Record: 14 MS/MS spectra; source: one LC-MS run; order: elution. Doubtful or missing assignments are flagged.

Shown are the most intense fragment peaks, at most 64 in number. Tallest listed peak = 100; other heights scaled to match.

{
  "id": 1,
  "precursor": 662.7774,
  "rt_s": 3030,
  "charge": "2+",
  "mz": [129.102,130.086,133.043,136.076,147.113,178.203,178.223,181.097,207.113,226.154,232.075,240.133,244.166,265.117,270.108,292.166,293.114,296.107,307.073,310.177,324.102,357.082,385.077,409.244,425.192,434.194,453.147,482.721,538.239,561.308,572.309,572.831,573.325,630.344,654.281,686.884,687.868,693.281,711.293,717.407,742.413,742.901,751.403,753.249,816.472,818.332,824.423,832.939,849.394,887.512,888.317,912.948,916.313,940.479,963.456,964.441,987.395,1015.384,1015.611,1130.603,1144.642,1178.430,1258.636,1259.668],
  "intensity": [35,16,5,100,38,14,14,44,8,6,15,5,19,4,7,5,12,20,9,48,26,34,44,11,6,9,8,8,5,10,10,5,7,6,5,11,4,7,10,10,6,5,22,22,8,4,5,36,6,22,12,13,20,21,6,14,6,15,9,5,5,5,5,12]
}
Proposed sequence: unknown

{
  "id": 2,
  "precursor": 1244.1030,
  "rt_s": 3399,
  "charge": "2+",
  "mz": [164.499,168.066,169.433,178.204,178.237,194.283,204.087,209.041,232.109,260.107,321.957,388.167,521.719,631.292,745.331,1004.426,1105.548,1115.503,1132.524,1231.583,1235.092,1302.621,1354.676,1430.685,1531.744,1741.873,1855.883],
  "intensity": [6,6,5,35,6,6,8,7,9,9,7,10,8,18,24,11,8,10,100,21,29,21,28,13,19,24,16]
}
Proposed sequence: C[Carbamidomethyl]VQKDNPLTQAVPEC[Carbamidomethyl]QRWEK with an M+1 precursor
Estimated probability: 90%
Chemical formula: C105H168N32O34S2 | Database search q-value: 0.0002
Peak assignments: 232.109 a2, 260.107 b2, 388.167 b3, 631.292 b5, 745.331 b6, 1105.548 y18-NH3²⁺, 1115.503 y8-NH3, 1132.524 y8, 1231.583 y9, 1235.092 precursor-NH3²⁺, 1302.621 y10, 1354.676 b12, 1430.685 y11, 1531.744 y12, 1741.873 y14, 1855.883 y15

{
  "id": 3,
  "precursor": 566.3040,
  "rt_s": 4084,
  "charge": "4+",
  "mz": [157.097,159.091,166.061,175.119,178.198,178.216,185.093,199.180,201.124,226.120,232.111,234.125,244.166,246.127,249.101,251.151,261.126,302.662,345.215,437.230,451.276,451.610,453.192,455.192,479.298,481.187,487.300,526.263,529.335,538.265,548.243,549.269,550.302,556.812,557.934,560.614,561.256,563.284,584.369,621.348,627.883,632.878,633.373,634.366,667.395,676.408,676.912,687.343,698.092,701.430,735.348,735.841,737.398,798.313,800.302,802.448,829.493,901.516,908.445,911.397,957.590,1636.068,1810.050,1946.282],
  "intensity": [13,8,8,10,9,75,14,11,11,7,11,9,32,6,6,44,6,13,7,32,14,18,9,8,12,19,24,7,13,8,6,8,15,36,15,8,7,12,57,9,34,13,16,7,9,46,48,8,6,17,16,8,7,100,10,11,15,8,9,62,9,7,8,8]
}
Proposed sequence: C[Pyro-carbamidomethyl]TVTHTDLPSPLKQTISRPK
Estimated probability: 35%
Competing matches: something else (65%)
Peak assignments: 244.166 y2, 451.276 y12³⁺, 451.610 y12³⁺ isotope, 455.192 internal THTD, 479.298 y8²⁺, 487.300 y4, 548.243 b10²⁺, 584.369 y10²⁺, 627.883 y11²⁺, 676.408 y12²⁺, 676.912 y12²⁺ isotope, 701.430 y6, 798.313 b7, 829.493 y7, 911.397 b8, 957.590 y8

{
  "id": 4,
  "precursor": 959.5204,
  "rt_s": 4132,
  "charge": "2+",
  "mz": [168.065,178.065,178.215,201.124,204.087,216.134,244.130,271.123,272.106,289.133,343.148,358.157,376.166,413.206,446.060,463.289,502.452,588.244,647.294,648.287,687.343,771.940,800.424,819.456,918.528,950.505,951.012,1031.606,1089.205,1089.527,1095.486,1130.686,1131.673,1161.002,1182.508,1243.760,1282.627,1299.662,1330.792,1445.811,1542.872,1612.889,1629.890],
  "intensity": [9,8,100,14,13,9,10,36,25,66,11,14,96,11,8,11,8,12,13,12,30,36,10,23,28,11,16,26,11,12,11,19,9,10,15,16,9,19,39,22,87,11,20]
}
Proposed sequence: C[Carbamidomethyl]KSPN[Deamidated]SIVIVENLTSKK
Estimated probability: 99%
Chemical formula: C82H144N22O28S | Error: +1.1 ppm | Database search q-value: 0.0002
Peak assignments: 201.124 internal SI, 216.134 internal KS, 271.123 b2-H2O, 272.106 b2-NH3, 289.133 b2, 358.157 b3-H2O, 376.166 b3, 413.206 internal PN[Deamidated]SI, 463.289 y4, 588.244 b5, 771.940 y14²⁺, 819.456 y7, 918.528 y8, 950.505 precursor-H2O²⁺, 951.012 precursor-NH3²⁺, 1031.606 y9, 1130.686 y10, 1243.760 y11, 1330.792 y12, 1445.811 y13, 1542.872 y14, 1612.889 y15-NH3, 1629.890 y15

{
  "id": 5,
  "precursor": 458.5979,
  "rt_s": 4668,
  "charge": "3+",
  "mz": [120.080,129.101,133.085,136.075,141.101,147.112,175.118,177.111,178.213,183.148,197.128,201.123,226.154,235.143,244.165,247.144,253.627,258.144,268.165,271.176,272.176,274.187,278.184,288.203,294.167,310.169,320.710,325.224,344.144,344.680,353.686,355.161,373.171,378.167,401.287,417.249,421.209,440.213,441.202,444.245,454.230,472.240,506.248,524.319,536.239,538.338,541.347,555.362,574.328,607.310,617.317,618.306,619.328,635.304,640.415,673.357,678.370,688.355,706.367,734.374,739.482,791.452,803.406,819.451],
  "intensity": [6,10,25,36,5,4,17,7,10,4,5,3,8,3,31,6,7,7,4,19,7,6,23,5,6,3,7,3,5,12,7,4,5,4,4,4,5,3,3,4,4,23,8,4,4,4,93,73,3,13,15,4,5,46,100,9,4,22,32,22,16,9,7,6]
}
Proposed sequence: KEDVYVVGT[Dehydrated]ILR
Estimated probability: 90%
Chemical formula: C63H104N16O18 | Error: +0.3 ppm | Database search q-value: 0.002
Peak assignments: 136.075 immonium Y, 175.118 y1, 197.128 internal T[Dehydrated]I, 258.144 b2, 271.176 y5²⁺, 288.203 y2, 320.710 y6²⁺, 344.144 internal EDV, 355.161 b3-H2O, 373.171 b3, 378.167 internal DVY, 401.287 y3, 444.245 a4, 454.230 b4-H2O, 472.240 b4, 524.319 y5-NH3, 541.347 y5, 607.310 a5, 635.304 b5, 640.415 y6, 734.374 b6, 739.482 y7

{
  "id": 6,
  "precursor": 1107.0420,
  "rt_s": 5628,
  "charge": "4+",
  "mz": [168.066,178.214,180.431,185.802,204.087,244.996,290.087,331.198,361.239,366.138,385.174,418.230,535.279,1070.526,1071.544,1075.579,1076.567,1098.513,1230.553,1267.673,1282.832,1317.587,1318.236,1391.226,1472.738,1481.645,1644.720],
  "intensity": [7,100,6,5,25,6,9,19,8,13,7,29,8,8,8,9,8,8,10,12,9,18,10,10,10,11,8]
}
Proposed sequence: IKHGILYDEEKHKPFSQVPTGEVFYYSC[Carbamidomethyl]EYNFVSPSK with an M+2 precursor
Estimated probability: 60%
Competing matches: something else (40%)
Peak assignments: 331.198 y3, 361.239 b3-H2O, 385.174 internal PTGE, 418.230 y4, 535.279 b9²⁺, 1070.526 y9, 1075.579 b18²⁺, 1230.553 y10, 1267.673 b22²⁺, 1317.587 y11

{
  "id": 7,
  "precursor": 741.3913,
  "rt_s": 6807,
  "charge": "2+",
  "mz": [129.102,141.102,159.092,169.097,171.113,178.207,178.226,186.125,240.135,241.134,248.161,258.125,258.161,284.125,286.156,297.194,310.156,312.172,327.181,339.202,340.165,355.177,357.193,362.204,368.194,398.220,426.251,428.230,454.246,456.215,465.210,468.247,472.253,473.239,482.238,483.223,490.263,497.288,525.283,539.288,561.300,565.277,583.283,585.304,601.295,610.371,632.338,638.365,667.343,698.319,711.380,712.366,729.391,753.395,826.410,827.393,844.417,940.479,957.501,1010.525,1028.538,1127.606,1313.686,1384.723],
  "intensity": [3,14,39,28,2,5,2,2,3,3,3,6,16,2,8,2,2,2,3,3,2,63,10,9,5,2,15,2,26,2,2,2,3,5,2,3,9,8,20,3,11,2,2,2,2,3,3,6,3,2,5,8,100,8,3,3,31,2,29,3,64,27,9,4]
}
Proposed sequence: PAWVALDPAAQNTK
Estimated probability: 99%
Chemical formula: C67H104N18O20 | Error: +0.4 ppm | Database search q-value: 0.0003
Peak assignments: 129.102 y1-H2O, 141.102 a2, 159.092 immonium W, 169.097 b2, 171.113 internal VA, 240.135 internal PAA, 248.161 y2, 258.125 internal AW, 258.161 internal WV-CO, 284.125 internal DPA, 286.156 internal WV, 327.181 a3, 355.177 b3, 357.193 internal AWV, 362.204 y3, 368.194 internal PAAQ, 426.251 a4, 428.230 internal AWVA, 454.246 b4, 472.253 y4-H2O, 473.239 y4-NH3, 482.238 internal PAAQN, 490.263 y4, 497.288 a5, 525.283 b5, 561.300 y5, 583.283 internal PAAQNT, 610.371 a6, 632.338 y6, 638.365 b6, 711.380 y7-H2O, 712.366 y7-NH3, 729.391 y7, 753.395 b7, 826.410 y8-H2O, 827.393 y8-NH3, 844.417 y8, 940.479 y9-NH3, 957.501 y9, 1010.525 y10-H2O, 1028.538 y10, 1127.606 y11, 1313.686 y12, 1384.723 y13

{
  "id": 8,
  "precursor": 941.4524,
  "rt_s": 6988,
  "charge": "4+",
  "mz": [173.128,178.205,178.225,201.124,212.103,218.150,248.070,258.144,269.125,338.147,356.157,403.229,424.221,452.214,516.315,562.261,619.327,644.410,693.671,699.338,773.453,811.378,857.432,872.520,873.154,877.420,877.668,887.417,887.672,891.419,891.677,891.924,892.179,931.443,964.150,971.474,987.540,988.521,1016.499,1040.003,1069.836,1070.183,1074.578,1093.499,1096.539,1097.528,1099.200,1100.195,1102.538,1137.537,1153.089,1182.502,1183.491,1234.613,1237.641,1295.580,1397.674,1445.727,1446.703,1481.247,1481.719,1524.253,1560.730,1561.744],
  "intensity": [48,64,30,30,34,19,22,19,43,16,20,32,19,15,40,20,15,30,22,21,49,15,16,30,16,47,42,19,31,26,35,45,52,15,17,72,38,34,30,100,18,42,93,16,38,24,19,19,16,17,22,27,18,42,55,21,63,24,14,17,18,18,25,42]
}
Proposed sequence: SLGPNSC[Carbamidomethyl]SAN[Ammonia-loss]GPGLYLIHGPNLYC[Carbamidomethyl]YSDVEKLNAAK
Estimated probability: 45%
Competing matches: SLGPN[Ammonia-loss]SC[Carbamidomethyl]SANGPGLYLIHGPNLYC[Carbamidomethyl]YSDVEKLNAAK (25%); something else (30%)
Peak assignments (first sequence): 173.128 a2, 201.124 b2, 212.103 internal PN, 218.150 y2, 248.070 internal SC[Carbamidomethyl], 258.144 b3, 269.125 internal GPN, 356.157 internal GPNS, 403.229 y4, 452.214 b5-NH3, 516.315 y5, 619.327 y11²⁺, 644.410 y6, 693.671 y18³⁺, 699.338 y12²⁺, 773.453 y7, 872.520 y8, 891.419 y33⁴⁺, 891.677 y33⁴⁺ isotope, 891.924 y33⁴⁺ 2nd isotope, 892.179 y33⁴⁺ 3rd isotope, 931.443 b19-NH3²⁺, 971.474 y17²⁺, 987.540 y9, 1016.499 y28³⁺, 1040.003 y18²⁺, 1069.836 y29³⁺, 1074.578 y10, 1096.539 y19²⁺, 1153.089 y20²⁺, 1234.613 y21²⁺, 1237.641 y11, 1295.580 b14, 1397.674 y12, 1524.253 y28²⁺, 1560.730 y13, 1561.744 y13 isotope

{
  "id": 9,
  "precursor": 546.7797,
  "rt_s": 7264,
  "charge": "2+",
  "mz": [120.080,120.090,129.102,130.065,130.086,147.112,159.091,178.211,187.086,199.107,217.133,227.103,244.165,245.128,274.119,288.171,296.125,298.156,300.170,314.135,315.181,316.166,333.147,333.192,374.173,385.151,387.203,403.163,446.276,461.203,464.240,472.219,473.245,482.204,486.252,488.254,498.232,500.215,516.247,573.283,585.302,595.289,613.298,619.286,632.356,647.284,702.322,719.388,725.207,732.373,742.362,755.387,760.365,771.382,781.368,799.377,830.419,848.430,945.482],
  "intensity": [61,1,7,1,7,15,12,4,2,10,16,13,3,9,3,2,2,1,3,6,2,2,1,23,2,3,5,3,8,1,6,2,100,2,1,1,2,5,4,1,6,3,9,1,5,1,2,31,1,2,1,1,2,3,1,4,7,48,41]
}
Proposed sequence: FPESWLWK
Estimated probability: 99%
Chemical formula: C56H73N11O12 | Error: +0.8 ppm | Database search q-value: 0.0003
Peak assignments: 120.080 immonium F, 129.102 y1-H2O, 130.086 y1-NH3, 147.112 y1, 159.091 immonium W, 199.107 internal PE-CO, 217.133 a2, 227.103 internal PE, 245.128 b2, 274.119 internal SW, 296.125 internal PES-H2O, 300.170 internal WL, 314.135 internal PES, 315.181 y2-H2O, 316.166 y2-NH3, 333.192 y2, 374.173 b3, 385.151 internal ESW-H2O, 387.203 internal SWL, 403.163 internal ESW, 446.276 y3, 461.203 b4, 464.240 y7-H2O²⁺, 473.245 y7²⁺, 486.252 internal WLW, 500.215 internal PESW, 516.247 internal ESWL, 573.283 internal SWLW, 613.298 internal PESWL, 619.286 a5, 632.356 y4, 647.284 b5, 719.388 y5, 732.373 a6, 742.362 b6-H2O, 760.365 b6, 799.377 internal PESWLW, 830.419 y6-H2O, 848.430 y6, 945.482 y7

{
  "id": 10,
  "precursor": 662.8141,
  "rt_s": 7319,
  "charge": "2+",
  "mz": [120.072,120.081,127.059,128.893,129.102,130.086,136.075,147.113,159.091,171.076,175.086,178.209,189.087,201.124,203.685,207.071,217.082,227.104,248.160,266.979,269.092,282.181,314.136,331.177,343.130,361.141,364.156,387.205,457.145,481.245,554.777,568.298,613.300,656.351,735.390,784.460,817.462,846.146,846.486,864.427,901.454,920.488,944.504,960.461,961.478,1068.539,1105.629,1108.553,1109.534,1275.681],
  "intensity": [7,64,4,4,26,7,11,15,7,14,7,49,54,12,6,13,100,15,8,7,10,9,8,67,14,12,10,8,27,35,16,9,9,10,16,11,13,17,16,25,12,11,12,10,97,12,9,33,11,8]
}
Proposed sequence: SEFPESWLW[Oxidation]K
Estimated probability: 55%
Competing matches: SEFPESW[Oxidation]LWK (15%); something else (30%)
Peak assignments (first sequence): 120.081 immonium F, 129.102 y1-H2O, 130.086 y1-NH3, 147.113 y1, 159.091 immonium W, 189.087 a2, 217.082 b2, 227.104 internal PE, 314.136 internal PES, 331.177 y2-H2O, 364.156 b3, 387.205 internal SWL, 481.245 y7²⁺, 554.777 y8²⁺, 613.300 internal PESWL, 735.390 y5, 864.427 y6, 961.478 y7, 1108.553 y8

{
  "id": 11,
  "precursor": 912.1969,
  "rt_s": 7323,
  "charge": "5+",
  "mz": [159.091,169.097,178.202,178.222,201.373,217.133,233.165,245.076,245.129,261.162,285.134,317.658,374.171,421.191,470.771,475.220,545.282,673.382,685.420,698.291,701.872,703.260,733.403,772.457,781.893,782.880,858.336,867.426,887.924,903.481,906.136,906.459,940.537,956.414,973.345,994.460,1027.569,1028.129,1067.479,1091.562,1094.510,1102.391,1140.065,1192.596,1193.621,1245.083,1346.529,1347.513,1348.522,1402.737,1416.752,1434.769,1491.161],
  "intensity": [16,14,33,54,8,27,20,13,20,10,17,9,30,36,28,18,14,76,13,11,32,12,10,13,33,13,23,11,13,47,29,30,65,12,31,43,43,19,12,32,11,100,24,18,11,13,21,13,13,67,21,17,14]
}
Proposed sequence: HFSYYC[Carbamidomethyl]DEPFETPSGSYWDYIHC[Carbamidomethyl]TQDGWSPAVPC[Carbamidomethyl]LRK with an M+1 precursor
Estimated probability: 90%
Chemical formula: C206H279N51O62S3 | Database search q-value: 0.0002
Peak assignments: 159.091 immonium W, 285.134 b2, 374.171 internal EPF, 470.771 y8²⁺, 475.220 internal PFET, 673.382 y5, 698.291 b5, 772.457 y6, 858.336 b6, 887.924 y15²⁺, 940.537 y8, 973.345 b7, 1027.569 y9, 1094.510 y18²⁺, 1102.391 b8, 1245.083 y20²⁺, 1346.529 b10

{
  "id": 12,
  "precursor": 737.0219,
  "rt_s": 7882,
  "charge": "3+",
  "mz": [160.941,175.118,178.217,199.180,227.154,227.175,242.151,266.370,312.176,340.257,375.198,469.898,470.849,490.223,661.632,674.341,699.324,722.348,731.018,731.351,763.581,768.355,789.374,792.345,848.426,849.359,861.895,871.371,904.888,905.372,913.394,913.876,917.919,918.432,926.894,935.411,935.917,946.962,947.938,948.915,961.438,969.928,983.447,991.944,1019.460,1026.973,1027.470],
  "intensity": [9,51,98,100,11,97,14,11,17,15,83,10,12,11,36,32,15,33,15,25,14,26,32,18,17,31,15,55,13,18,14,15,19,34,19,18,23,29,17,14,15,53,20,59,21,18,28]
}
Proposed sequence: unknown

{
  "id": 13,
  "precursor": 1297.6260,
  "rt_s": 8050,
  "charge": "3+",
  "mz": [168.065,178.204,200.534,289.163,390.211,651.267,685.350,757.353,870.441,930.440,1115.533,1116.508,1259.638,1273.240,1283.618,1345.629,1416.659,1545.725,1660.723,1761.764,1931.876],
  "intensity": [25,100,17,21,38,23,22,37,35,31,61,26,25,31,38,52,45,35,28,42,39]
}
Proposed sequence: NAEENKAIQDVAKDTAFLGITDEATEGQFMYVTGGR with an M+1 precursor
Estimated probability: 90%
Chemical formula: C167H261N45O60S | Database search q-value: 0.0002
Peak assignments: 289.163 y3, 390.211 y4, 757.353 b7, 870.441 b8, 930.440 y8, 1115.533 y10, 1283.618 b12, 1345.629 y12, 1416.659 y13, 1545.725 y14, 1660.723 y15, 1761.764 y16, 1931.876 y18

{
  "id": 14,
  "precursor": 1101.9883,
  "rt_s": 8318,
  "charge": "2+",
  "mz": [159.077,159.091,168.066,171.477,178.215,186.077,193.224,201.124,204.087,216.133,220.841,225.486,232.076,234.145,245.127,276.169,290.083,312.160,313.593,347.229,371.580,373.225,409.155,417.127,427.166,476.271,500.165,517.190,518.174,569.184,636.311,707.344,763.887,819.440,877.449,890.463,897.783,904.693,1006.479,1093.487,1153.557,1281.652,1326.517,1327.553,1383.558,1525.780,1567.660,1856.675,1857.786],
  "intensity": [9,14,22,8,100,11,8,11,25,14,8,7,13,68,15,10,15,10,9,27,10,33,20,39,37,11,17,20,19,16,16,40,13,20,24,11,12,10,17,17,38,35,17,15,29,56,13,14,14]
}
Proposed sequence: C[Pyro-carbamidomethyl]LC[Carbamidomethyl]TC[Carbamidomethyl]PFKFEGIAC[Carbamidomethyl]EISK
Estimated probability: 75%
Competing matches: something else (25%)
Peak assignments: 201.124 internal IS, 216.133 y2-H2O, 232.076 internal AC[Carbamidomethyl], 234.145 y2, 245.127 internal PF, 276.169 internal FK, 290.083 internal C[Carbamidomethyl]E, 347.229 y3, 373.225 internal PFK, 417.127 b3, 476.271 y4, 500.165 b4-H2O, 518.174 b4, 636.311 y5, 707.344 y6, 877.449 y8, 1006.479 y9, 1093.487 precursor-NH3²⁺, 1153.557 y10, 1281.652 y11, 1326.517 b10, 1383.558 b11, 1525.780 y13, 1567.660 b13

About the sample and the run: The biological material was derived from Macaca mulatta. Aged female rhesus monkeys received a cortical injury to the hand area of primary motor cortex and were given intravenous vehicle (PBS) or mesenchymal stromal cell-derived extracellular vesicles; brain tissue, CSF and plasma proteomes were profiled over time. These runs are depleted plasma collected 14 days after injury, before the second infusion, from six monkeys. Conditions of this sample: material: depleted plasma; health: cortical injury of primary motor cortex; time: 14 days after injury (before second infusion). The proteins had been digested by trypsin. Fragmentation was carried out by HCD, with Orbitrap Fusion Lumos as the instrument.